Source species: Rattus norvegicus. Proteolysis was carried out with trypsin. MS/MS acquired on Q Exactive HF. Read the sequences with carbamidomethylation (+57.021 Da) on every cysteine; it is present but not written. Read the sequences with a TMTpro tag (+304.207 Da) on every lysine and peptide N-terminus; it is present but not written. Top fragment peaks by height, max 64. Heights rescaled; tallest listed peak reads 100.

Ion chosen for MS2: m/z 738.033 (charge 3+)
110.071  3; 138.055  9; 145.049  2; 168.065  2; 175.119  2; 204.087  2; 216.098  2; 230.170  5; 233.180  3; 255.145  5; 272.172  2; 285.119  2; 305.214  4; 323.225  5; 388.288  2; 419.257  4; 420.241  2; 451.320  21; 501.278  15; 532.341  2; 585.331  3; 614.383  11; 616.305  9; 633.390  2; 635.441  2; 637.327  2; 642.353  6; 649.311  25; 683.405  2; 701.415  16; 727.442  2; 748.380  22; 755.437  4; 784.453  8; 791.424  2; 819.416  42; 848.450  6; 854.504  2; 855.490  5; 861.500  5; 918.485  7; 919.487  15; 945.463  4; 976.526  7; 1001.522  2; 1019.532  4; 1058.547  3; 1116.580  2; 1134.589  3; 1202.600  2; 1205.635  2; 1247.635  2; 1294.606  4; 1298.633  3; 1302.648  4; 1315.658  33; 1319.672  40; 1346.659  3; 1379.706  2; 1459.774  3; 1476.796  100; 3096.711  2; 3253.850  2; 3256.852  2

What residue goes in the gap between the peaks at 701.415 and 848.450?
Gap: 147.035 | Match: methionine (M) with oxidation | Residue mass: 147.035

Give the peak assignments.
305.214: whole tag
420.241: b_1
451.320: y_1
614.383: y_2
649.311: b_3
683.405: y_3-H2O
701.415: y_3
748.380: b_4
784.453: y_4-CH4SO
791.424: a_5
819.416: b_5
848.450: y_4
855.490: y_5-CH4SO
918.485: b_6
919.487: y_5
1001.522: b_7-H2O
1019.532: b_7
1294.606: y_8

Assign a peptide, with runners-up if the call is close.
DNDVAVTNCAM[+15.9949]SYK
Confidence: very high
Likely interfering peptide: NITLDDASAPR, charge 2, m/z 738.90; its peaks: y_1 175.119, y_2 272.172, y_5 501.278, b_2 532.341, y_6 616.305, b_3 633.390, b_5 861.500, y_9 945.463, b_6 976.526, y_10 1058.547, b_8 1134.589, b_9 1205.635